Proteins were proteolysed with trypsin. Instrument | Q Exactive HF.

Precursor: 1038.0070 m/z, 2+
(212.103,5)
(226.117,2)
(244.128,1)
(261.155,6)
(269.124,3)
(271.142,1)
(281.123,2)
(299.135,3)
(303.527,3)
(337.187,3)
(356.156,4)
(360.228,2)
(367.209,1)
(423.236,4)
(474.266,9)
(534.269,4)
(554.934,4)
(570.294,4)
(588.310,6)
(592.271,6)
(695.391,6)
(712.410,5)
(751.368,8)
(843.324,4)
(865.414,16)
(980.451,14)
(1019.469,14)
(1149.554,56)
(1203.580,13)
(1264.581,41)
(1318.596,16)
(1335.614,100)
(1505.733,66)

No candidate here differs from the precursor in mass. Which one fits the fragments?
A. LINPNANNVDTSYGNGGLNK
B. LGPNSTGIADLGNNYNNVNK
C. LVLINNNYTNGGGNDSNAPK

B, that is, LGPNSTGIADLGNNYNNVNK.

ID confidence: high
Assignments:
m/z 1335.614: y12
m/z 1505.733: y14
m/z 1149.554: y10
m/z 1264.581: y11
m/z 865.414: y7
m/z 1318.596: y12-NH3
m/z 1019.469: y9-NH3
m/z 474.266: y4
m/z 751.368: y6
m/z 261.155: y2
m/z 588.310: y5
m/z 212.103: int PN
m/z 356.156: int GPNS
m/z 570.294: b6
m/z 299.135: int PNS
m/z 269.124: int GPN
m/z 360.228: y3
m/z 281.123: int PNS-H2O
m/z 244.128: y2-NH3